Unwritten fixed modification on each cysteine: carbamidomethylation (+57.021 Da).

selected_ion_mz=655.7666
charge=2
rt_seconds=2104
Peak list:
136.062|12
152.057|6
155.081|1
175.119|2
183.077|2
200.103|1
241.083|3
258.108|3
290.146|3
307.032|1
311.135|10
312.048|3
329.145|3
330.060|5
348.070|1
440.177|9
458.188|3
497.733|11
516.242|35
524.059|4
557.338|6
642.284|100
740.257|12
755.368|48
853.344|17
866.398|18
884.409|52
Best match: EAQELGS[Phospho]PEDR, 99%
PTMs: phosphorylation on S7; Mass error: -0.1 ppm; Bonds covered: 6 of 10; Measured neutral mass: 1309.519 Da
Identified fragments: 642.284 y6-98 | 884.409 y8-98 | 755.368 y7-98 | 516.242 y4 | 853.344 y7 | 740.257 y6 | 311.135 b3-18 | 440.177 b4-18 | 329.145 b3 | 290.146 y2 | 458.188 b4 | 258.108 internal QE | 175.119 y1 | 183.077 b2-18 | 200.103 internal AQ

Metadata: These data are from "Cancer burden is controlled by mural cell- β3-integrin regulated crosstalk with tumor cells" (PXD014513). The sample was sourced from Mus musculus. Lysis in 8 M urea, dilution to 2 M with HEPES, trypsin digestion, Oasis-HLB desalting, TiO2 phosphopeptide enrichment; LC-MS/MS on Q Exactive Plus. Conditions of this sample: extract: TiO2 phosphopeptide enrichment. Protease: trypsin. Tandem mass spectra were obtained on Q Exactive Plus.